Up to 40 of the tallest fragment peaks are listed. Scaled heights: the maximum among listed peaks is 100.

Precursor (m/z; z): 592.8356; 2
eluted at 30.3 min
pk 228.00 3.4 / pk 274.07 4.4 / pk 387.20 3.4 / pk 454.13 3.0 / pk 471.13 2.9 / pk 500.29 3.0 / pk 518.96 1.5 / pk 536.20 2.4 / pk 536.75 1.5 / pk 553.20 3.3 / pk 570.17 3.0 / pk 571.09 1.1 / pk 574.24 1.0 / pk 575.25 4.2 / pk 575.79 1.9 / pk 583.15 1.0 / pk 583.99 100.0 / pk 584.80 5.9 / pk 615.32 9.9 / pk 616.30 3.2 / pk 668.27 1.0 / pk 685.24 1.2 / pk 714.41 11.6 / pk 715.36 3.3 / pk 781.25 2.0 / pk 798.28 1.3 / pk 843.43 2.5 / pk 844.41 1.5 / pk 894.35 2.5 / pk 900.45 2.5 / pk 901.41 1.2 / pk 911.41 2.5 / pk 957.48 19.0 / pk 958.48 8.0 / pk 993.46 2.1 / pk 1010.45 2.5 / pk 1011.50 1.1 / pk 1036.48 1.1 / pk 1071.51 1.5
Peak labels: none
Leading candidate: unidentified
Neutral mass: 1183.657 Da

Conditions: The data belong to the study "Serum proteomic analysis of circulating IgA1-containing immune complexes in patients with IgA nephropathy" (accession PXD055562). The sample under study is from Homo sapiens. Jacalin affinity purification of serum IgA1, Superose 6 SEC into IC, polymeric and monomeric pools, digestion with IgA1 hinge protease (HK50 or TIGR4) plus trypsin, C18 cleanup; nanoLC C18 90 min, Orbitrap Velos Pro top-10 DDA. Experimental condition: material: blood serum; extract: monomeric IgA1 fraction. Digestion: trypsin. Analysis was carried out on LTQ Orbitrap Velos. Fragment tolerance: 0.5 m/z.